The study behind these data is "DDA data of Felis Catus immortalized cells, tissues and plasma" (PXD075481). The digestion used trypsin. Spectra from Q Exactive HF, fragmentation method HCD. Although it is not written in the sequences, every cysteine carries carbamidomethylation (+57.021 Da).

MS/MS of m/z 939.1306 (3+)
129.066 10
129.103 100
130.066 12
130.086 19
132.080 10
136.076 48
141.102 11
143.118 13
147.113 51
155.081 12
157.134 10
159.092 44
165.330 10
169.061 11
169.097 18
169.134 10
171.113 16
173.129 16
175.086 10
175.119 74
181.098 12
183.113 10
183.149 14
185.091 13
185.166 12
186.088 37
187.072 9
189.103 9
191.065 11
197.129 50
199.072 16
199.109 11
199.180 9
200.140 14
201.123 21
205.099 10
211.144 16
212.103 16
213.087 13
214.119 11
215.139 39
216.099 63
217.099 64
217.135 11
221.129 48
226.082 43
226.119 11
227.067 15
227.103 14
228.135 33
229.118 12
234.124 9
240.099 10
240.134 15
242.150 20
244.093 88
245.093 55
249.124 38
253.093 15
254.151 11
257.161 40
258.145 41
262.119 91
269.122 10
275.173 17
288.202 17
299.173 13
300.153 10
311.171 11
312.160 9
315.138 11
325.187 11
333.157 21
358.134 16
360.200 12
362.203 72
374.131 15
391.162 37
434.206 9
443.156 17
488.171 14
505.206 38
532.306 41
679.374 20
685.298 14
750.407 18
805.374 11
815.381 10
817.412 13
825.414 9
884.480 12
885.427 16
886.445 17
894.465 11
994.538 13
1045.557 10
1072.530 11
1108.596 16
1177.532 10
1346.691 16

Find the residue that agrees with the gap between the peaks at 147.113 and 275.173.
The interval measures 128.060 and matches glutamine (Q), residue mass 128.059.

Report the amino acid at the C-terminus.
K, that is, lysine.

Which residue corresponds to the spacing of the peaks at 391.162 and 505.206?
Gap 114.044: asparagine (N), residue mass 114.043.

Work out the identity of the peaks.
y(1) (147.113), y(2) (275.173), y(3) (362.203), y(5) (532.306), y(6) (679.374), y(7) (750.407), y(9) (994.538), y(10) (1108.596), y(12) (1346.691), b(2) (262.119), b(3) (391.162), b(4) (505.206), y(1)-H2O (129.103), y(1)-NH3 (130.086), y(2)-H2O (257.161), y(2)-NH3 (258.145), y(15)-H2O++ (817.412), b(2)-NH3 (245.093), b(3)-NH3 (374.131), b(4)-NH3 (488.171), a(2) (234.124), internal GQL (299.173), internal FGQ (333.157), internal NEN (358.134), internal TFGQ (434.206)

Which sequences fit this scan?
- FNENITFGQLGTFTHNMLAFGLSQK | very strong, 99%

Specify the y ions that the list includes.
y1, y2, y3, y5, y6, y7, y9, y10 and y12.

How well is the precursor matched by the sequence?
The calculated m/z is 939.1339, so the error is -3.5 ppm.